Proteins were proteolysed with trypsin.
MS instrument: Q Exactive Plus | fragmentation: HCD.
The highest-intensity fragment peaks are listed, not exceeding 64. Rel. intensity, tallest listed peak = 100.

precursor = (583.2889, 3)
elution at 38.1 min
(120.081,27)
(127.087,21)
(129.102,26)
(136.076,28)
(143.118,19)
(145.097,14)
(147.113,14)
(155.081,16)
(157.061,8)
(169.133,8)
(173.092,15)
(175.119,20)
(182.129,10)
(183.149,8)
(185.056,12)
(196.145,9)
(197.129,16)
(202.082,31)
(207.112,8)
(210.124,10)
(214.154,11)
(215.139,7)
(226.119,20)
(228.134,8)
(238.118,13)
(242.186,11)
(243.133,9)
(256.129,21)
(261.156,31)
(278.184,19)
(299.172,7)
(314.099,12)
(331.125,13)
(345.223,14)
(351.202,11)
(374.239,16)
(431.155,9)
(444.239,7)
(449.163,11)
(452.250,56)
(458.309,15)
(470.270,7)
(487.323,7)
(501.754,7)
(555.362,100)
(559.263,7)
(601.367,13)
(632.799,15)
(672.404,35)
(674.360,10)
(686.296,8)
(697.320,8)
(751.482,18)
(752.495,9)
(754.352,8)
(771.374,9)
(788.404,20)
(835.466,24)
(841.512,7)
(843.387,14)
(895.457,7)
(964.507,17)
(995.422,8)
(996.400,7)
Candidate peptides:
* QLLEFDDVNNEQRK [probable, 90%]
Monoisotopic mass: 1746.8537 Da
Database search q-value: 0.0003
Neutral mass: 1746.845 Da
Order not fixed by the main ion series: Q1-L3, N10-R13
What each peak is:
147.113: y1 +K
674.360: y5
788.404: y6 +N
444.239: y7++ +V
501.754: y8++ +D
559.263: y9++ +D
632.799: y10++ +F
697.320: y11++ +E
129.102: y1-H2O
771.374: y6-NH3
843.387: b7-H2O
214.154: a2
120.081: imm. F